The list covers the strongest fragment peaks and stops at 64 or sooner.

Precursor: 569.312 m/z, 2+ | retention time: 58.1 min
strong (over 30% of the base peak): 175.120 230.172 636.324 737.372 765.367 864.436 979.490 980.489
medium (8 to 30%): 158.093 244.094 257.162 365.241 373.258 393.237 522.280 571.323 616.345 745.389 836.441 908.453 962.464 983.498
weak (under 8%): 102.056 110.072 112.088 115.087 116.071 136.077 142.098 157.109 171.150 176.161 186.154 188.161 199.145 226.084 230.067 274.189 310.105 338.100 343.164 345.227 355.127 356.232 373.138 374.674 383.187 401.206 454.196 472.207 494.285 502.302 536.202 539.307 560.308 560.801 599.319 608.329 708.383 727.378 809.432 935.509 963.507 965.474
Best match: (+229.16)-YENEVVR, 0.99
Modified residues: a TMT 6/10/11-plex tag on the N-terminus
Formula: C47[13C]4H81N12[15N]O16
Explained intensity: 71%
Backbone bonds with an ion: 6 of 6
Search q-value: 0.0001
Protein: Large ribosomal subunit protein uL6 (rplF, B8G1Y1)
Order not shown by the fragments: none
Explained peaks: 102.056: E immonium, 112.088: R-NH3 immonium, 136.077: Y immonium, 157.109: y1-H2O+, 158.093: y1-NH3+, 171.150: internal VV-CO, 175.120: y1+, 199.145: internal VV, 226.084: internal EN-H2O, 230.172: tag ion, 244.094: internal EN, 257.162: y2-NH3+, 274.189: y2+, 343.164: internal NEV, 355.127: internal ENE-H2O, 356.232: y3-NH3+, 365.241: a1+, 373.138: internal ENE, 373.258: y3+, 393.237: b1+, 472.207: internal ENEV, 494.285: a2+, 502.302: y4+, 522.280: b2+, 560.308: parent-H2O++, 560.801: parent-NH3++, 599.319: y5-NH3+, 608.329: a3+, 616.345: y5+, 636.324: b3+, 727.378: y6-H2O+, 737.372: a4+, 745.389: y6+, 765.367: b4+, 836.441: a5+, 864.436: b5+, 935.509: a6+, 963.507: b6+

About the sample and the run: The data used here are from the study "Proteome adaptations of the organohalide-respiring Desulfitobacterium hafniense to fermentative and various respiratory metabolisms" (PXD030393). Species of origin: Desulfitobacterium hafniense DCB-2. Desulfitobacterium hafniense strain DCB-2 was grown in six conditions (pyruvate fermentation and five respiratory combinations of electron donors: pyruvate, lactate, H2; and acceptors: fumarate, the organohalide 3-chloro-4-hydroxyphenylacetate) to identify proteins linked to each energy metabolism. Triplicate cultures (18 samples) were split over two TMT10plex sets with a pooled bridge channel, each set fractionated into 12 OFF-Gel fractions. Experimental condition: strain: DCB-2; material: cells; extract: OFF-Gel peptide fraction; fraction: 01. The digest was prepared with trypsin. The instrument in this experiment was Orbitrap Fusion Lumos; ions were fragmented by HCD.